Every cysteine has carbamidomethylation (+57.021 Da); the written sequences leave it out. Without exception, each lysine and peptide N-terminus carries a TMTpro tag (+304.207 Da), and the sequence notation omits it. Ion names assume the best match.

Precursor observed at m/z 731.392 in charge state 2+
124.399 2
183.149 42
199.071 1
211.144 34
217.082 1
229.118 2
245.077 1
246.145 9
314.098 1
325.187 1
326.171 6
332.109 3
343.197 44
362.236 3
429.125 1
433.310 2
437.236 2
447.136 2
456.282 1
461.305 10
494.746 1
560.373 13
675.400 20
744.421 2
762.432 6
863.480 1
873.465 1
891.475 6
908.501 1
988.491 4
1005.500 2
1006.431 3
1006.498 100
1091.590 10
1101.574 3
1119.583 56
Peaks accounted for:
y2 +LN: 246.145
y3 +P: 343.197
y4 +L: 456.282
b1 +G: 362.236
b2 +V: 461.305
b3 +V: 560.373
b4 +D: 675.400
b5 +S: 762.432
b6 +E: 891.475
b7 +D: 1006.498
b8 +L: 1119.583
y2-NH3: 229.118
y3-H2O: 325.187
y3-NH3: 326.171
b5-H2O: 744.421
b6-H2O: 873.465
b7-H2O: 988.491
b8-H2O: 1101.574
a2: 433.310
a6: 863.480
a8: 1091.590
internal LP-CO: 183.149
internal SE-H2O: 199.071
internal LP: 211.144
internal SE: 217.082
internal ED: 245.077
internal DSE-H2O: 314.098
internal DSE: 332.109
internal DSED: 447.136
Leading candidate: GVVDSEDLPLN (prob. 75%); GVVDSEDIPLN (prob. 25%)
The sequence fits with Ile and with Leu.

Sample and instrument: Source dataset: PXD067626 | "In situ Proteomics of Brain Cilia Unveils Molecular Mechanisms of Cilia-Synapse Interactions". The biological material was derived from Mus musculus. Sample conditions: extract: streptavidin-enriched biotinylated proteins; fraction: fraction 1. Enzymatic digestion was performed using trypsin. Frag. method: HCD.